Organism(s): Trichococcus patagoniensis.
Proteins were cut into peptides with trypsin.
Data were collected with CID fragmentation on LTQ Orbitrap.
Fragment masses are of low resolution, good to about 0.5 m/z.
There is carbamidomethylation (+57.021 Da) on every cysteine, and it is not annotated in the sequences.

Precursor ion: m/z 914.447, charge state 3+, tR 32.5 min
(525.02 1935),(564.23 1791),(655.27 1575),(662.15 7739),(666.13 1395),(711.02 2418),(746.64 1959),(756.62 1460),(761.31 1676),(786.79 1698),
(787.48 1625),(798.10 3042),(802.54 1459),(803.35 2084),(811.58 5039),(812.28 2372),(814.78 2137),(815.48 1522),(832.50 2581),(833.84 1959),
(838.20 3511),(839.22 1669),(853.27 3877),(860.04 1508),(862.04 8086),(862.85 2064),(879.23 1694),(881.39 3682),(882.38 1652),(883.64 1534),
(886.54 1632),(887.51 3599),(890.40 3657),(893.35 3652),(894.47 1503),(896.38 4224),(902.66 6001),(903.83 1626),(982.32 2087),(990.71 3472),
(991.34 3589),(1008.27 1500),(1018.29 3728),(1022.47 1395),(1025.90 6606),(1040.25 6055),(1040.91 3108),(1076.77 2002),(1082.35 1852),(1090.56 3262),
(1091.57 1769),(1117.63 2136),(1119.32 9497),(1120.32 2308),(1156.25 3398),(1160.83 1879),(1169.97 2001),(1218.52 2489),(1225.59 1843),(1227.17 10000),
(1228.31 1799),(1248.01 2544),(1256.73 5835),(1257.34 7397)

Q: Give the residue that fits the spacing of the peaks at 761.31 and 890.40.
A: gap=129.09; residue=glutamate (E); residue mass=129.04

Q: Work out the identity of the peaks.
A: 662.15 -> y6, 761.31 -> y7 +V, 890.40 -> y8 +E, 1018.29 -> y10 +GA, 1119.32 -> y11 +T, 786.79 -> y15++, 814.78 -> y16++ +G, 879.23 -> y17++ +Q, 1025.90 -> y19++ +FM[+15.9949], 1156.25 -> y21++ +M[+15.9949]I, 1257.34 -> y23++ +SD, 881.39 -> y24+++ +E, 838.20 -> b7, 811.58 -> b14++, 991.34 -> b18++, 1040.25 -> b19++ +V, 1169.97 -> b22++ +TAS, 1218.52 -> b23-H2O++, 839.22 -> b7 iso1, 1120.32 -> y11 iso1

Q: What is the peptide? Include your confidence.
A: VESDM[+15.9949]IFM[+15.9949]QGPNKLTGAEVTASDLR
Confidence: 99%

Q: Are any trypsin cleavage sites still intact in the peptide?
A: 1 skipped, after K13.

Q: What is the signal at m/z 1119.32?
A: m/z: 1119.32 | Ion: y11 | Description: the last 11 residues (TGAEVTASDLR), charge 1+